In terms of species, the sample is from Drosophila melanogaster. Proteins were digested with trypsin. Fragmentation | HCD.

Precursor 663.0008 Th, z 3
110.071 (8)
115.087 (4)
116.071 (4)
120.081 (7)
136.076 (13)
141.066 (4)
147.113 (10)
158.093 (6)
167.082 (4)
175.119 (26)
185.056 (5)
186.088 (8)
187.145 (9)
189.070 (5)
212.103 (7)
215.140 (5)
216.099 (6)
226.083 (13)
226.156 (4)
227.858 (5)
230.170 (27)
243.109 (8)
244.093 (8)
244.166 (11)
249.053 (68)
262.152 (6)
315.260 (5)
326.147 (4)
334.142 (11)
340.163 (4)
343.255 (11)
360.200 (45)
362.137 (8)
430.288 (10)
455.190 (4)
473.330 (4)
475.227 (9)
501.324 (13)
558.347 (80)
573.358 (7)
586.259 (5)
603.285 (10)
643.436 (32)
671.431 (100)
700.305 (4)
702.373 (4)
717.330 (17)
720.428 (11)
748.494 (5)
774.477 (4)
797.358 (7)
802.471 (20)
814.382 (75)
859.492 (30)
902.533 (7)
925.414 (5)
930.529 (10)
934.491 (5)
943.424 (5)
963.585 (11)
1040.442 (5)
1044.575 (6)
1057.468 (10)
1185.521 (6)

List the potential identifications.
[+229.1629]-LSAGLMGANEPNQDGQR
Certainty: 99%

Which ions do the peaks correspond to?
y1 +R 175.119, y3 +GQ 360.200, y4 +D 475.227, y5 +Q 603.285, y6 +N 717.330, y7 +P 814.382, y8 +E 943.424, y9 +N 1057.468, y11 +GA 1185.521, b1 +[+229.1629]-L 343.255, b2 +S 430.288, b3 +A 501.324, b4 +G 558.347, b5 +L 671.431, b6 +M 802.471, b7 +G 859.492, b8 +A 930.529, b9 +N 1044.575, y1-NH3 158.093, y5-NH3 586.259, y6-NH3 700.305, y7-NH3 797.358, y8-H2O 925.414, y9-NH3 1040.442, a1 315.260, a3 473.330, a5 643.436, a6 774.477, a8 902.533, int(AN) 186.088, int(MG) 189.070, int(PN) 212.103, int(SAG) 216.099, int(NE-H2O) 226.083, int(NQ) 243.109, int(NE) 244.093, int(PNQ) 340.163, int(NEPN) 455.190, whole tag 230.170